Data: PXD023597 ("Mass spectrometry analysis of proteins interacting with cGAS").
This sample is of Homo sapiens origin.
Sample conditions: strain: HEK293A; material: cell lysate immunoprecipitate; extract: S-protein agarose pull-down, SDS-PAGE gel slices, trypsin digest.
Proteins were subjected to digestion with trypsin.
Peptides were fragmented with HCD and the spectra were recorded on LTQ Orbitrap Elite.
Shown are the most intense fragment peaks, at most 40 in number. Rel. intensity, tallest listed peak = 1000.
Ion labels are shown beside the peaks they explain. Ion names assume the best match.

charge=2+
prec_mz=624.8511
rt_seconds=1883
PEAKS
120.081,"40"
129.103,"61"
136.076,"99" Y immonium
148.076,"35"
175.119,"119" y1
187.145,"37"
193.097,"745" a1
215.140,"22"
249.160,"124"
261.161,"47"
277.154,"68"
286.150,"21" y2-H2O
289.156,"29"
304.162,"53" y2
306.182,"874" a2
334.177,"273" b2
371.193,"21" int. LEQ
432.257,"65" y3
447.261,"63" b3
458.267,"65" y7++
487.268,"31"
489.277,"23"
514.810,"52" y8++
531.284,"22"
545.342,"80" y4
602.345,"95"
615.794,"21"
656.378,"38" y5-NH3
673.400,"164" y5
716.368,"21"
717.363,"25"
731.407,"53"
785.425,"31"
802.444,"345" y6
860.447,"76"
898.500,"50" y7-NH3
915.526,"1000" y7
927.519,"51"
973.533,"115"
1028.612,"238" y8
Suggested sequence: (+57.02)-YLLEQLKER (0.80)